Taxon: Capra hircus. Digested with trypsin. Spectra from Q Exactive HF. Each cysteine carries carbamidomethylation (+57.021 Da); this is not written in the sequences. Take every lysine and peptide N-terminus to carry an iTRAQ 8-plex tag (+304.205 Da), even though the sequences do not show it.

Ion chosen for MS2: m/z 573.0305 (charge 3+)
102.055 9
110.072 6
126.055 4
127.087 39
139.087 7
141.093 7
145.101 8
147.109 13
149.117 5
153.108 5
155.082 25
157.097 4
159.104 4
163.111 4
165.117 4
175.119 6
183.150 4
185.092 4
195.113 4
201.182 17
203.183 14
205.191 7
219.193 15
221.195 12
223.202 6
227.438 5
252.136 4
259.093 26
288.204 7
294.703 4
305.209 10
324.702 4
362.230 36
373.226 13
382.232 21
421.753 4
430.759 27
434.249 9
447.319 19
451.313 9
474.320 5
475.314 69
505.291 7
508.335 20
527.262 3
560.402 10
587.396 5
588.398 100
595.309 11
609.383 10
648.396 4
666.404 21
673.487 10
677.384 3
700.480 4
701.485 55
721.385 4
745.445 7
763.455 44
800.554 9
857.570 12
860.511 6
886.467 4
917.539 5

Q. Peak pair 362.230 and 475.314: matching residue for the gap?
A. Peak-to-peak difference 113.084; matches leucine or isoleucine (L/I), residue mass 113.084.

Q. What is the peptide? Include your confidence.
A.
  GILLVGPPGTGK - almost certain

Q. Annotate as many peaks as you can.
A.
- internal GP-CO, 127.09
- internal GP, 155.08
- internal VG, 157.10
- internal PP, 195.11
- intact tag, 305.21
- y4-H2O++, 324.70
- b1, 362.23
- y5-H2O++, 373.23
- y5++, 382.23
- y6-H2O++, 421.75
- y6++, 430.76
- a2, 447.32
- y1, 451.31
- b2, 475.31
- y2, 508.34
- a3, 560.40
- b3, 588.40
- y3, 609.38
- y4-H2O, 648.40
- y4, 666.40
- a4, 673.49
- b4, 701.49
- y5-H2O, 745.45
- y5, 763.46
- b5, 800.55
- b6, 857.57
- y6, 860.51
- y7, 917.54

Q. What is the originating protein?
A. ATP-dependent zinc metalloprotease YME1L1 (YME1L1, A0A452G9W9), residues 316 to 327; it is shared, with other genes numbering 1.

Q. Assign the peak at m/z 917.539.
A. What appears at m/z 917.539 is y7, namely the last 7 residues (GPPGTGK), charge 1+.

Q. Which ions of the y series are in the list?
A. y1, y2, y3, y4, y5, y6 and y7.